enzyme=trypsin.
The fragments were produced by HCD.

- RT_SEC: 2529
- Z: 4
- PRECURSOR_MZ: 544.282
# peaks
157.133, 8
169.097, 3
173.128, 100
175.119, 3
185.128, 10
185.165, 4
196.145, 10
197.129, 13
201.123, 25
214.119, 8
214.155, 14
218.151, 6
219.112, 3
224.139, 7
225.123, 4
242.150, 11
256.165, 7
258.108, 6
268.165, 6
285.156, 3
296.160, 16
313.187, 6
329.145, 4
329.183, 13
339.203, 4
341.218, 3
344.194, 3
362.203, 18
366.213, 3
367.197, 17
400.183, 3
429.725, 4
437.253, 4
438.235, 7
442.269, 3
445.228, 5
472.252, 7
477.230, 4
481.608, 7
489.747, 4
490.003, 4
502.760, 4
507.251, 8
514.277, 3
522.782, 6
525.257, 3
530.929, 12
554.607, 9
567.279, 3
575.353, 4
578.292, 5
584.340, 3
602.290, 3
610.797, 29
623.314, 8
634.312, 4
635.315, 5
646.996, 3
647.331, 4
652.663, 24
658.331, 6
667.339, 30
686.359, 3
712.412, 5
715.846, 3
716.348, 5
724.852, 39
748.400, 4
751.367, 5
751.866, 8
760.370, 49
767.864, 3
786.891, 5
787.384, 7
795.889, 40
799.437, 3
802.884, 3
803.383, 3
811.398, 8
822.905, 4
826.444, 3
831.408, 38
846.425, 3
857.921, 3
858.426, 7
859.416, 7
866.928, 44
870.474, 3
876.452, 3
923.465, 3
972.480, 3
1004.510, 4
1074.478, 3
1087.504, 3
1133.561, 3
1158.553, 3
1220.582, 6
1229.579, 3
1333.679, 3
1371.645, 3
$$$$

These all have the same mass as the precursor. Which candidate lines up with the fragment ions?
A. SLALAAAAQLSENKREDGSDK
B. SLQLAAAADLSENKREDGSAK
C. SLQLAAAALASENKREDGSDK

SLQLAAAADLSENKREDGSAK (B). Count of matched b and y ions: 1 for A, 26 for B and 14 for C.

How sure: firm, 99%
Labelled peaks: y(2) 218.151 | y(4) 362.203 | y(5) 477.230 | y(9) 1004.510 | y(9)²⁺ 502.760 | y(10) 1133.561 | y(10)²⁺ 567.279 | y(11) 1220.582 | y(11)²⁺ 610.797 | y(12) 1333.679 | y(12)²⁺ 667.339 | y(12)³⁺ 445.228 | y(13)²⁺ 724.852 | y(14)²⁺ 760.370 | y(14)³⁺ 507.251 | y(15)²⁺ 795.889 | y(15)³⁺ 530.929 | y(16)²⁺ 831.408 | y(16)³⁺ 554.607 | y(17)²⁺ 866.928 | y(17)³⁺ 578.292 | y(18)²⁺ 923.465 | b(2) 201.123 | b(3) 329.183 | b(4) 442.269 | b(6) 584.340 | y(4)-H2O 344.194 | y(11)-NH3²⁺ 602.290 | y(12)-H2O²⁺ 658.331 | y(13)-H2O²⁺ 715.846 | y(14)-H2O²⁺ 751.367 | y(15)-H2O²⁺ 786.891 | y(17)-H2O²⁺ 857.921 | a(2) 173.128 | int(LA-CO) 157.133 | int(LA) 185.128 | int(AAA) 214.119 | int(LQ-CO) 214.155 | int(LQ) 242.150 | int(LAA) 256.165 | int(AAD) 258.108 | int(AAAA) 285.156 | int(QLA) 313.187 | int(AAAD) 329.145 | y(13)-H2O²⁺ iso1 716.348 | y(14)-H2O²⁺ iso1 751.866